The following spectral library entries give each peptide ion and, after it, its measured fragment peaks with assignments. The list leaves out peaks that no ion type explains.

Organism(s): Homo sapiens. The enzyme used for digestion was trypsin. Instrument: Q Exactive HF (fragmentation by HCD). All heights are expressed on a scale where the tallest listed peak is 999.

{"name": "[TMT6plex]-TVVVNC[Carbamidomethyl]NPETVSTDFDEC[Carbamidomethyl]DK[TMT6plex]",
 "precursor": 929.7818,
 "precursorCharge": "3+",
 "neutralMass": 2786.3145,
 "peak_list": {"120.081": [82, "immonium F"], "133.043": [86, "immonium C(cam)"], "199.108": [148, "internal-PE-CO"], "214.119": [68, "internal-VN"], "227.103": [293, "internal-PE"], "230.170": [460, "cleaved tag"], "275.081": [125, "internal-NC[Carbamidomethyl]"], "310.140": [622, "internal-PET-H2O"], "328.150": [163, "internal-PET"], "331.217": [177, "b1"], "376.275": [555, "y1"], "402.291": [71, "a2"], "430.286": [448, "b2"], "491.302": [157, "y2"], "501.360": [95, "a3"], "529.355": [999, "b3"], "628.423": [695, "b4"], "651.333": [264, "y3"], "742.466": [451, "b5"], "762.365": [84, "y4-H2O"], "780.376": [258, "y4"], "874.502": [125, "a6"], "895.403": [196, "y5"], "902.497": [254, "b6"], "988.545": [121, "a7"], "999.514": [74, "b7-NH3"], "1016.540": [569, "b7"], "1042.472": [192, "y6"], "1157.499": [116, "y7"], "1258.547": [71, "y8"], "1345.579": [133, "y9"]}}
Confidence in the match: 99%

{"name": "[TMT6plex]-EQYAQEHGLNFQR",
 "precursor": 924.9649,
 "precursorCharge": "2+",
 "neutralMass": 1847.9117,
 "peak_list": {"110.072": [367, "immonium H"], "120.081": [104, "immonium F"], "175.119": [329, "y1"], "230.170": [999, "cleaved tag"], "331.217": [358, "a1"], "359.212": [478, "b1"], "459.276": [135, "a2"], "487.271": [425, "b2"], "547.263": [109, "y4-NH3"], "558.271": [107, "b7(2+)"], "586.781": [160, "b8(2+)"], "587.282": [182, "b8(2+)+i"], "622.340": [178, "a3"], "650.335": [343, "b3"], "721.372": [240, "b4"], "734.394": [154, "y6"], "821.436": [79, "a5"], "849.431": [209, "b5"], "854.428": [80, "y7-NH3"], "871.453": [249, "y7"], "950.479": [84, "a6"], "978.474": [319, "b6"], "1199.594": [95, "y10"]}}
Confidence in the match: 99%